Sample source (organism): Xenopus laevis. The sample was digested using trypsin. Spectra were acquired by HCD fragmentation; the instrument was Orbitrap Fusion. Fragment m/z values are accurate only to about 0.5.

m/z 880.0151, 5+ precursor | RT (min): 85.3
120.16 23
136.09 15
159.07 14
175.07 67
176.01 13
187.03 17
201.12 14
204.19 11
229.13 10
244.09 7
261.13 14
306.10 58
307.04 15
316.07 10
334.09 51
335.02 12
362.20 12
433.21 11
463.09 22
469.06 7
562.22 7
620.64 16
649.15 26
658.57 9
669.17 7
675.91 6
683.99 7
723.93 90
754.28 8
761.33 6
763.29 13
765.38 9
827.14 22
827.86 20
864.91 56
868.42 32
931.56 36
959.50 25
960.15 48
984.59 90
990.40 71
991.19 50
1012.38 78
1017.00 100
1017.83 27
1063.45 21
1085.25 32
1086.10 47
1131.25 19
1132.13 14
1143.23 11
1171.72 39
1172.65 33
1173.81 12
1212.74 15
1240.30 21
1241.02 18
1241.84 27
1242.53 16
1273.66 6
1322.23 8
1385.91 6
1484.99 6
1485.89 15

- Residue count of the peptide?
  Residue count: 39.

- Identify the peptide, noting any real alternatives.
  FWEVISDEHGIDPTGAYHGDSDLQLERINVYYNEATGGK (confident)

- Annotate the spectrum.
  - y27³⁺, 990.40
- a2, 306.10
- b2, 334.09
- y21²⁺, 1171.72
- y30³⁺ or y19²⁺, 1085.25
- b17²⁺, 959.50
- F immonium, 120.16
- b3, 463.09
- y22³⁺, 827.14
- y22²⁺, 1240.30
- y31³⁺, 1131.25
- b32³⁺, 1241.02
- y2-NH3, 187.03
- Y immonium, 136.09
- W immonium, 159.07
- y3, 261.13
- b13²⁺, 763.29
- y4, 362.20
- y20²⁺, 1143.23
- y5, 433.21
- y2, 204.19
- b2-H2O, 316.07
- y3-NH3, 244.09
- y25²⁺, 1385.91

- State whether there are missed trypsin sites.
  1, namely after R27.

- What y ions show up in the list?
  y2, y3, y4, y5, y20, y21, y22, y25, y27 and y31.

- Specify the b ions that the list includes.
  b2, b3, b13, b17 and b32.

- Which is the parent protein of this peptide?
  Tubulin beta-4 chain (tubb4, P30883), residues 20 to 58.